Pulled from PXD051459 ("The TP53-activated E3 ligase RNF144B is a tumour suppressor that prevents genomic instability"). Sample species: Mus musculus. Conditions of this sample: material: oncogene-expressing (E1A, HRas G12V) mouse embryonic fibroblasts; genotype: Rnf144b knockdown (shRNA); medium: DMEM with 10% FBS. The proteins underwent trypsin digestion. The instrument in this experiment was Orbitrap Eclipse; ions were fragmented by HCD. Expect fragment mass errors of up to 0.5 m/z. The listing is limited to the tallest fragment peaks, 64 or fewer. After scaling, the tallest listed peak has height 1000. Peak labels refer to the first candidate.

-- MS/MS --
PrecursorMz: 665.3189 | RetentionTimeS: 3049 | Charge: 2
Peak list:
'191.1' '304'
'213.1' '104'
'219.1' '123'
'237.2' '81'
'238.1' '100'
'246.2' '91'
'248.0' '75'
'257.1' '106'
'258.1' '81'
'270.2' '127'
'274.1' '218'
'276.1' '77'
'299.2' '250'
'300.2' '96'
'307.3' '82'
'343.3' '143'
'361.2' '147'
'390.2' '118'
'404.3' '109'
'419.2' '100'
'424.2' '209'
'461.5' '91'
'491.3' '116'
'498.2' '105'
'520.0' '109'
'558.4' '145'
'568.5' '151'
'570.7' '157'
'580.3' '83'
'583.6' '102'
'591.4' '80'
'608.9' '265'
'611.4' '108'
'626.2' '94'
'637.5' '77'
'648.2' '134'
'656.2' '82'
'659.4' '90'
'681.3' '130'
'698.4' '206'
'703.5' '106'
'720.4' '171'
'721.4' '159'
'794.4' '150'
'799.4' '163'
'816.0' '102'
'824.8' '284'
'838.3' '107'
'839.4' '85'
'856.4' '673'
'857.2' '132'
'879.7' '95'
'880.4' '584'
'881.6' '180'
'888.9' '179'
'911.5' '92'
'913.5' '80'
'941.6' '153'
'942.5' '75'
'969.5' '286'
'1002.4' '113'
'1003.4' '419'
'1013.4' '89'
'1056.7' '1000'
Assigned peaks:
  1056.7 y9+
  856.4 y7+
  969.5 y8+
  608.9 y10++
  274.1 b2+
  698.4 y5+
  799.4 y6+
  361.2 b3+
  343.3 b3-H2O+
  681.3 y5-NH3+
  611.4 y4+
  498.2 y3+
  246.2 a2+
  656.2 p-H2O++
Top hit: IC[Carbamidomethyl]SLGTSLYC[Carbamidomethyl]R - confident, 99%
Modified residues: carbamidomethylation on C2 and carbamidomethylation on C10; Formula: C55H92N16O18S2; Intensity explained: 34%; Cleavages seen: 8 of 10; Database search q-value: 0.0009; Neutral mass: 1328.623 Da